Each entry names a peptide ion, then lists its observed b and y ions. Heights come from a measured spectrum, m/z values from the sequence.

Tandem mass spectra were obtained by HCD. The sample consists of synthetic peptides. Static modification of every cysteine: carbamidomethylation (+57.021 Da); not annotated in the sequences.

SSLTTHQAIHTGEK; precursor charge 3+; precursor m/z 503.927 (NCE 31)
147.113/17.1 "y1"
175.071/32.5 "b2"
276.155/1.7 "y2"
286.145/6.7 "y5 2+"
288.155/1.7 "b3"
333.177/11.9 "y3"
389.203/2.5 "b4"
434.225/27.9 "y4"
442.235/2.0 "y8 2+"
510.765/55.0 "y9 2+"
561.289/40.7 "y10 2+"
571.283/26.1 "y5"
611.812/100.0 "y11 2+"
627.310/2.1 "b6"
668.354/74.7 "y12 2+"
682.334/5.8 "b13 2+"
684.367/12.0 "y6"
711.870/28.0 "y13 2+"
755.405/27.9 "y7"
826.405/4.9 "b8"
883.463/21.4 "y8"
939.489/2.6 "b9"
1020.522/5.6 "y9"

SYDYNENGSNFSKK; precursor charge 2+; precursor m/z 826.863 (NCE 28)
147.113/17.3 "y1"
251.103/45.2 "b2"
275.208/11.7 "y2"
362.240/20.4 "y3"
366.130/100.0 "b3"
509.308/13.2 "y4"
529.193/14.8 "b4"
562.770/10.7 "y10 2+"
623.351/10.4 "y5"
643.236/8.0 "b5"
644.302/66.1 "y11 2+"
701.815/80.9 "y12 2+"
710.383/8.4 "y6"
767.405/35.9 "y7"
772.278/13.1 "b6"
783.347/17.5 "y13 2+"
881.448/54.3 "y8"
886.321/3.2 "b7"
1010.490/44.7 "y9"
1124.533/61.4 "y10"
1287.596/19.1 "y11"
1291.486/2.4 "b11"
1402.623/21.6 "y12"

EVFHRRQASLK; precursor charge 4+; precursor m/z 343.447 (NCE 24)
147.113/6.7 "y1"
260.197/2.0 "y2"
286.847/6.1 "y7 3+"
332.533/50.9 "y8 3+"
347.229/1.6 "y3"
351.716/1.9 "y6 2+"
381.556/100.0 "y9 3+"
408.891/11.8 "b10 3+"
414.579/13.8 "y10 3+"
556.291/1.4 "b9 2+"

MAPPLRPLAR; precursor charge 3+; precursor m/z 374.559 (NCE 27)
175.119/8.4 "y1"
203.085/6.3 "b2"
228.650/0.4 "y4 2+"
246.156/0.4 "y2"
363.243/2.1 "y6 2+"
411.769/52.0 "y7 2+"
456.293/3.7 "y4"
460.295/100.0 "y8 2+"
495.814/29.4 "y9 2+"
822.531/0.8 "y7"